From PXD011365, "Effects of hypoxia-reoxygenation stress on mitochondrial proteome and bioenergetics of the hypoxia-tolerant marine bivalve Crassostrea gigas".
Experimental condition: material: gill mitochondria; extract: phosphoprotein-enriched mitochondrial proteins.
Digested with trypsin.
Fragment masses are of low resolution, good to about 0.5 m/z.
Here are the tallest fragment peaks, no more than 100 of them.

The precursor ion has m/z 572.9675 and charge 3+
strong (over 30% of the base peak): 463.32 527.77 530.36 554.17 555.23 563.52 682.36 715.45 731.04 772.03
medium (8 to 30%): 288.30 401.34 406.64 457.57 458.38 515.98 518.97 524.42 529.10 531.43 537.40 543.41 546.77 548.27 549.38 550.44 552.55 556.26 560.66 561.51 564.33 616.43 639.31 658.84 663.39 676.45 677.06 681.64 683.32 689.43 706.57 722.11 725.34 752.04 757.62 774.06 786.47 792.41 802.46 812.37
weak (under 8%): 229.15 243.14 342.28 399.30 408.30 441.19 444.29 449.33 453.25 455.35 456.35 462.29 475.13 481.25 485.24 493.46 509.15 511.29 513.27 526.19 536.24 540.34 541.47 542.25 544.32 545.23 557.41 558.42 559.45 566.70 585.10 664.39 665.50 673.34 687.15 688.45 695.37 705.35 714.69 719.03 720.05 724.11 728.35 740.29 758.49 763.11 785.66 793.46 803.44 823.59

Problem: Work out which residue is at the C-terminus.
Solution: The residue is arginine (R).

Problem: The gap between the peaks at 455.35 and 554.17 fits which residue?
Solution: The peaks are 98.82 apart, matching valine (V) with residue mass 99.07.

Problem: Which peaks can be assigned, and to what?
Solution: 288.30 (y2+ +LR), 401.34 (y3+ +L), 548.27 (y4+ +F), 663.39 (y5+ +D), 792.41 (y6+ +E), 455.35 (b4+), 554.17 (b5+ +V), 812.37 (b7+ +EE), 406.64 (b7++), 463.32 (b8++ +L), 527.77 (b9++ +E), 658.84 (b11++ +DF), 715.45 (b12++ +L), 772.03 (b13++ +L), 530.36 (y4-H2O+), 243.14 (a2+), 531.43 (y4-H2O+ M+1), 664.39 (y5+ M+1), 793.46 (y6+ M+1)

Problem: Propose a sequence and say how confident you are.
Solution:
- NRPSVEELEDFLLR	very strong

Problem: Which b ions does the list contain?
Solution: b4, b5, b7, b8, b9, b11, b12 and b13.